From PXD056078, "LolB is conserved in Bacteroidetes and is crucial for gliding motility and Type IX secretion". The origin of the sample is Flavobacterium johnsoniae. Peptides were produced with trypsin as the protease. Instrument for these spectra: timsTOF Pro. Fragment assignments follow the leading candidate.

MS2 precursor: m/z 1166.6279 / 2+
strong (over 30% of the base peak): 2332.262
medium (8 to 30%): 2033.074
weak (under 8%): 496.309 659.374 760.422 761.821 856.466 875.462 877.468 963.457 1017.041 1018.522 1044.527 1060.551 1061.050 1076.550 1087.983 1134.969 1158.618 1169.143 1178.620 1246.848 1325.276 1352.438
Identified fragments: {"2033.074": "y18", "1017.041": "y18²⁺", "1060.551": "y19²⁺", "496.309": "b5", "659.374": "b6", "760.422": "b7", "856.466": "b8-H2O", "2332.262": "precursor", "1061.050": "y19²⁺+i"}
Call: IVSPVYTNPIATISSSWLDIR
Posterior probability: 0.90
Modified residues: none | Chemical formula: C107H170N26O32 | Monoisotopic mass: 2331.2474 Da | Error: -2.7 ppm | Residues whose order the peaks leave open: I1-V2, P4-V5, N8-R21